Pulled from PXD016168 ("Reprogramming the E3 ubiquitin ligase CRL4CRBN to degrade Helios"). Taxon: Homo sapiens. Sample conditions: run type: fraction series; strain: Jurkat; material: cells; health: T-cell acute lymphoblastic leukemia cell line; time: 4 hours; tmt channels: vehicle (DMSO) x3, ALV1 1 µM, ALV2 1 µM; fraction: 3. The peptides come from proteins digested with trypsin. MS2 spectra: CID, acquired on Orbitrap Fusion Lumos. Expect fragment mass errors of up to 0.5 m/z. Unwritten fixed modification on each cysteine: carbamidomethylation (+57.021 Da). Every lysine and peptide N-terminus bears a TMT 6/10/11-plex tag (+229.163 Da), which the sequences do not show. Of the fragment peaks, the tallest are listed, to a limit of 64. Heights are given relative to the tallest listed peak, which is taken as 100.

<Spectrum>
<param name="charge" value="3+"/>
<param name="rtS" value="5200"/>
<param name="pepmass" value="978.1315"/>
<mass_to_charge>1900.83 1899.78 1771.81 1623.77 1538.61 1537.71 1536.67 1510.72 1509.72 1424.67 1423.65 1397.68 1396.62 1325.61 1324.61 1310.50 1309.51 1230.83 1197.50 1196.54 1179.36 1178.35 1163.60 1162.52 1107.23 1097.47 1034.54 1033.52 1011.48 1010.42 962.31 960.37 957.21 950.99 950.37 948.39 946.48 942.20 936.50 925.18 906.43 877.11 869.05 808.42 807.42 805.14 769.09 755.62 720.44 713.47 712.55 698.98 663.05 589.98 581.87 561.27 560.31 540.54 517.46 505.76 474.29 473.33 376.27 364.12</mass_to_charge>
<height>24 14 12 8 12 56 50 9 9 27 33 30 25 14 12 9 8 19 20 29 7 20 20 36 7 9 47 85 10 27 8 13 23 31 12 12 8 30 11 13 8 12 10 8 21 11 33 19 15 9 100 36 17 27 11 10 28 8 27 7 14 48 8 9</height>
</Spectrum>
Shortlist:
- AAEECGYSVQVISM(+15.99)EPESCSPK, almost certain, 99%
Modified residues: oxidation on M14; Precursor mass error: +0.7 ppm; Intensity explained: 75%; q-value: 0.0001; Protein: Glutathione S-transferase C-terminal domain-containing protein (GSTCD, Q8NEC7); Position in protein: 603-624; Observed mass: 2931.373 Da; Residues whose order the peaks leave open: A1-Y7
Peak labels:
  376.27 y1
  473.33 y2
  474.29 y2 isotope
  505.76 b7++
  517.46 y7++
  560.31 y3
  561.27 y3 isotope
  581.87 y8++
  698.98 y10++
  712.55 b11++
  720.44 y4
  755.62 y11++
  769.09 b12++
  805.14 y12++
  807.42 y5
  808.42 y5 isotope
  869.05 y13++
  877.11 b14-H2O++
  936.50 y6
  950.37 b15++
  962.31 y15++
  1010.42 b7
  1011.48 b7 isotope
  1033.52 y7
  1034.54 y7 isotope
  1097.47 b8
  1107.23 b18++
  1162.52 y8
  1163.60 y8 isotope
  1196.54 b9
  1197.50 b9 isotope
  1230.83 b20++
  1309.51 y9
  1324.61 b10
  1396.62 y10
  1423.65 b11
  1424.67 b11 isotope
  1509.72 y11
  1510.72 y11 isotope
  1536.67 b12
  1537.71 b12 isotope
  1623.77 b13
  1899.78 b15